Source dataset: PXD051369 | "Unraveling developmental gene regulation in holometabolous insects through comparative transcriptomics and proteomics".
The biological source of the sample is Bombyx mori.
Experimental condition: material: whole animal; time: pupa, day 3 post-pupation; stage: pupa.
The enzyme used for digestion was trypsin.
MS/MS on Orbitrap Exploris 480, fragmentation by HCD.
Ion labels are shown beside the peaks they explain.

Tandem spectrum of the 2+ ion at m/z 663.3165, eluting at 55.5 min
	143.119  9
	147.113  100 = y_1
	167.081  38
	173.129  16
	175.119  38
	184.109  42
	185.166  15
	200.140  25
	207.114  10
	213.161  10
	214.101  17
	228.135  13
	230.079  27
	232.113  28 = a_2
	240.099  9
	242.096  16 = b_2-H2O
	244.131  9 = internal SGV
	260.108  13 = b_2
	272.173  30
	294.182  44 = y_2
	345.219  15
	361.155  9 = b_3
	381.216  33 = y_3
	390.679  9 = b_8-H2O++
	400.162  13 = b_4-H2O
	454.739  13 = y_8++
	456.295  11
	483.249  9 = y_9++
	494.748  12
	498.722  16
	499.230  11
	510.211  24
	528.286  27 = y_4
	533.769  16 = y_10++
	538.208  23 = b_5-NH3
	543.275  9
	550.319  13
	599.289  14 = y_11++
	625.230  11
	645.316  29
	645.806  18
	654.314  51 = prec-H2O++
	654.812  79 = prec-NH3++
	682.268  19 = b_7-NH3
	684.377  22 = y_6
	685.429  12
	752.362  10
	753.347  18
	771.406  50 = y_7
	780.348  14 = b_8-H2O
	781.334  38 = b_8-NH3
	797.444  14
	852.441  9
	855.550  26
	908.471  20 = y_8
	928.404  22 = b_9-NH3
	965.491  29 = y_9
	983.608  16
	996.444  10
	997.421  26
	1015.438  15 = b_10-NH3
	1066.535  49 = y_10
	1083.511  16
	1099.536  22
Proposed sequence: QMTGHSGVFSFK, highly likely
PTMs: none | Formula: C59H88N16O17S | Monoisotopic mass: 1324.6234 Da | Precursor mass error: -3.7 ppm | Intensity explained: 55% | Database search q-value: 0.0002 | Protein: cystathionine gamma-lyase (692801, Q2F6B7) | Residues: 301-312 | Precursor neutral mass: 1324.618 Da | Order not fixed by the main ion series: G7-V8